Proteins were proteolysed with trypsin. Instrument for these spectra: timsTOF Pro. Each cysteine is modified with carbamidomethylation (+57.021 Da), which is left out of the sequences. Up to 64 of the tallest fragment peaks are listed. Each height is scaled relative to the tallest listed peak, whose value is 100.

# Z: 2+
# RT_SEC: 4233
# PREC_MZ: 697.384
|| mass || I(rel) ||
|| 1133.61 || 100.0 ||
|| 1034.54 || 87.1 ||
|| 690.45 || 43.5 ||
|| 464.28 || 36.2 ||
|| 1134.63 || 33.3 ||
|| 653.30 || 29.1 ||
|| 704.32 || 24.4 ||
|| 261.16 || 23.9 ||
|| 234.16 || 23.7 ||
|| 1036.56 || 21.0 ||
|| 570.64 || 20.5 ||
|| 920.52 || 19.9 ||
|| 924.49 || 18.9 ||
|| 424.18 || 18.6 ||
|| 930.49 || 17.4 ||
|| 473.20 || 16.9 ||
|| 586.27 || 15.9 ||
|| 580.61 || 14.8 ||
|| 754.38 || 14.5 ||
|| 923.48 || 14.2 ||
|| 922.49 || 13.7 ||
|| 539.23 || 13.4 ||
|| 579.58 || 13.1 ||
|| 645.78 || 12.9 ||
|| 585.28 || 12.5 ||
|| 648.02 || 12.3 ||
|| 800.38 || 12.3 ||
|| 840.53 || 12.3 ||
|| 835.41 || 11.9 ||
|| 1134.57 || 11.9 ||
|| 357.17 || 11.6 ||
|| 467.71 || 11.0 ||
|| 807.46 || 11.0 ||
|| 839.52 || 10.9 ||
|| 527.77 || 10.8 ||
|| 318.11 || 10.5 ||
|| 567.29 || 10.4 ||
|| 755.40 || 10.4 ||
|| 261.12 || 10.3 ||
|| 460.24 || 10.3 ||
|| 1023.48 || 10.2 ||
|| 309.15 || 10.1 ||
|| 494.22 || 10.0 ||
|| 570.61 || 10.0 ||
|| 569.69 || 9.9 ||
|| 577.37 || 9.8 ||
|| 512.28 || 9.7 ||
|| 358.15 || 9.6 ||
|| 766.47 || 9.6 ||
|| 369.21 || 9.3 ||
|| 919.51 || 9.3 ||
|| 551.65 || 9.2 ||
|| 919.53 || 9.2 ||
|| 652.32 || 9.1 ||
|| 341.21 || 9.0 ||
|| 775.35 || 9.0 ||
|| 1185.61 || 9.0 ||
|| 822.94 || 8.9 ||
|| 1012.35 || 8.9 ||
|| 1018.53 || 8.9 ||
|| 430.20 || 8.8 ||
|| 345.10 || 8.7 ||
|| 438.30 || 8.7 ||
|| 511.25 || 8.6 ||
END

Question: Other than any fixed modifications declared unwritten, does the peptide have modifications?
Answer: No reportable modification.

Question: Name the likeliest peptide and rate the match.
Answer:
  FIVDNDILFLGK	99%

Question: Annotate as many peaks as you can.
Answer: 261.16 is b2, 345.10 is int. DND, 464.28 is y4, 577.37 is y5, 690.45 is y6, 704.32 is b6, 800.38 is b7-NH3, 919.53 is y8, 930.49 is b8, 1034.54 is y9, 1133.61 is y10

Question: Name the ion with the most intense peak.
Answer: m/z: 1133.61 | Ion: y10 | Description: the last 10 residues (VDNDILFLGK), charge 1+